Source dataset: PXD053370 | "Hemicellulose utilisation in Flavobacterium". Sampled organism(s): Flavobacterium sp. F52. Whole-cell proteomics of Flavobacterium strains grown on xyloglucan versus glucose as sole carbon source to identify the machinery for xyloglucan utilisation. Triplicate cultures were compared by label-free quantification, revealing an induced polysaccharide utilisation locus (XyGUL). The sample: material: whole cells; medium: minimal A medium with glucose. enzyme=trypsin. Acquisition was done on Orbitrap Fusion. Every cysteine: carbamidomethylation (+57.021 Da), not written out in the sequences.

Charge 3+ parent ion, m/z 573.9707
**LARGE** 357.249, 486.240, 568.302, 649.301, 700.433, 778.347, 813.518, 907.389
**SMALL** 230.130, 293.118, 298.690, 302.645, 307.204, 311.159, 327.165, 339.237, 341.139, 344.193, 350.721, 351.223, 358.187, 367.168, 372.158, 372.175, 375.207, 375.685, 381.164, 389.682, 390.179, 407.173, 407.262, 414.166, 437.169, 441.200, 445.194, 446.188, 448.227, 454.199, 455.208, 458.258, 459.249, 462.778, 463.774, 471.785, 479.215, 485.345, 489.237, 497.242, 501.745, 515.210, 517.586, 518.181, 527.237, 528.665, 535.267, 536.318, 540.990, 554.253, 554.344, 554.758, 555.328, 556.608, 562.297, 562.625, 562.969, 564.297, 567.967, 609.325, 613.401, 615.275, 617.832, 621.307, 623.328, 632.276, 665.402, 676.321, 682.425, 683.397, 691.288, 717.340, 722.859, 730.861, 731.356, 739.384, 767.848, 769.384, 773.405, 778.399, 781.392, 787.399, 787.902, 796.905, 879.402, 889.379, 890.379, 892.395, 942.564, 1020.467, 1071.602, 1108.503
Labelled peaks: y3+ 357.249 | y4+ 485.345 | y5+ 613.401 | y5++ 307.204 | y6+ 700.433 | y6++ 350.721 | y7+ 813.518 | y7++ 407.262 | y8+ 942.564 | y8++ 471.785 | y9+ 1071.602 | y10++ 617.832 | b3+ 358.187 | b4+ 486.240 | b5+ 649.301 | b6+ 778.347 | b6++ 389.682 | b7+ 907.389 | b7++ 454.199 | b8+ 1020.467 | b9++ 554.253 | b12++ 730.861 | b13++ 787.399 | y3-H2O+ 339.237 | y5-NH3++ 298.690 | y6-H2O+ 682.425 | y8-H2O++ 462.778 | y10-NH3++ 609.325 | b5-NH3+ 632.276 | b6-NH3++ 381.164 | b7-H2O+ 889.379 | b7-H2O++ 445.194 | b13-H2O++ 778.399 | a5+ 621.307 | parent-H2O+++ 567.967 | parent-NH3+++ 568.302 | SQK internal 344.193 | EEI internal 372.175 | b9++ isotope 554.758 | b12++ isotope 731.356 | b13++ isotope 787.902
First choice: SRNQYEEISQKPLK
Confidence: 99%
Formula: C74H122N22O25
Calculated mass: 1718.8951 Da
Precursor mass error: -2.8 ppm
Matched intensity: 75%
Observed mass: 1718.890 Da